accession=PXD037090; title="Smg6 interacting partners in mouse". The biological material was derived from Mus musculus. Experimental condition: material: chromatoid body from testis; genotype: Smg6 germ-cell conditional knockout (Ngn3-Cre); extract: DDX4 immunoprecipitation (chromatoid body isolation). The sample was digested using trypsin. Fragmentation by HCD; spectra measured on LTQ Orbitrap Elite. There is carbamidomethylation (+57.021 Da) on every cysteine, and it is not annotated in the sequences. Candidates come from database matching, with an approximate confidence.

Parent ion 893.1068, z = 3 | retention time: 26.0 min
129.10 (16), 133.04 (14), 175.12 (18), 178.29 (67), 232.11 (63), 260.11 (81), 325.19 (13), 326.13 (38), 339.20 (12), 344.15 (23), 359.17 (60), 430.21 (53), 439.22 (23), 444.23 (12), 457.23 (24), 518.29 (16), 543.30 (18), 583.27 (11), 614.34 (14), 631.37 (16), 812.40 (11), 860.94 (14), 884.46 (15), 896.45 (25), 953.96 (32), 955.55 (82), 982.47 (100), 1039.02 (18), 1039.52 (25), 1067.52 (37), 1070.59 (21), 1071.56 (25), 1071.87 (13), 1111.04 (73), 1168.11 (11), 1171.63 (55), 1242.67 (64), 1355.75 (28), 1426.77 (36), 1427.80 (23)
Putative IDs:
1. (ac)-AETLSGLGDASAAGAAAVSSAASETGTRR	0.90
Formula: C107H181N35O45; Precursor error: +1.3 ppm; Matched intensity: 35%; Cleavages seen: 10 of 28; From protein: Scaffold attachment factor B1 (Safb, D3YXK2); Protein's organism: Mus musculus; Neutral mass: 2676.299 Da; Order not shown by the fragments: A1-T3, S11-A21, A22-R28
Peak identities: y(1)+ +R 175.12, y(8)++ 439.22, y(19)++ 860.94, y(20)++ +A 896.45, y(21)++ +D 953.96, y(22)++ +G 982.47, y(23)++ +L 1039.02, y(24)++ +G 1067.52, y(25)++ +S 1111.04, b(3)+ +(ac)-AET 344.15, b(4)+ +L 457.23, b(3)-H2O+ 326.13, b(6)-H2O+ 583.27, y(23)++ M+1 1039.52